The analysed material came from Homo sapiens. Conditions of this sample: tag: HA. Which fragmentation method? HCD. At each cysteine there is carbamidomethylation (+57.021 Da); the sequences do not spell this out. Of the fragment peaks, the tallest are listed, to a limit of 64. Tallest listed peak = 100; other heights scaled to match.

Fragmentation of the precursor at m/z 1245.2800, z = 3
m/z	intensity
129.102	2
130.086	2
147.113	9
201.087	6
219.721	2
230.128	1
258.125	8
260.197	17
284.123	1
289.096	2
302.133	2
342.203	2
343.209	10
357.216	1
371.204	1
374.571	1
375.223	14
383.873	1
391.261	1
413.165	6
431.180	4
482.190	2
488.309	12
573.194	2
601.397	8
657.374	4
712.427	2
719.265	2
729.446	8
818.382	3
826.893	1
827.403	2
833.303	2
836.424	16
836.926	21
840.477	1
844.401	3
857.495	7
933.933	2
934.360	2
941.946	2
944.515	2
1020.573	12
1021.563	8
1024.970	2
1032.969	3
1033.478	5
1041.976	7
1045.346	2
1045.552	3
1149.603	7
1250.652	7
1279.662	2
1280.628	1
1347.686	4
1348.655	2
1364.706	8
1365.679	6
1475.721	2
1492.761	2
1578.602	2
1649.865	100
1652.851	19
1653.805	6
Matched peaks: {"147.11": "y1 +K", "260.20": "y2 +I", "375.22": "y3 +D", "488.31": "y4 +L", "601.40": "y5 +L", "729.45": "y6 +Q", "857.50": "y7 +Q", "1020.57": "y8 +Y", "1149.60": "y9 +E", "1250.65": "y10 +T", "1364.71": "y11 +N", "1492.76": "y12 +Q", "826.89": "y13++ +C", "941.95": "y15++ +TE", "1041.98": "y17++ +AE", "129.10": "y1-H2O", "130.09": "y1-NH3", "357.22": "y3-H2O", "712.43": "y6-NH3", "840.48": "y7-NH3", "1347.69": "y11-NH3", "1475.72": "y12-NH3", "818.38": "y13-NH3++", "1032.97": "y17-H2O++", "1033.48": "y17-NH3++", "1365.68": "b12-NH3", "1348.66": "b23-H2O++", "284.12": "internal AET-H2O", "302.13": "internal AET", "342.20": "internal LLD", "431.18": "internal AETE"}
Sequence: (carb)-AQISALEEQLQQIRAETECQNTEYQQLLDIK
Match probability: 99%
Other contenders: none
Modified residues: carbamylation on the N-terminus
Formula: C157H257N45O58S
Error: -2.2 ppm
Backbone bonds with an ion: 15 of 30
Protein match: Keratin, type I cytoskeletal 10 (KRT10, P13645)
Taxon: Homo sapiens
Precursor neutral mass: 3732.818 Da
Residues the ladder does not order: A1-R14, A15-E16, T17-E18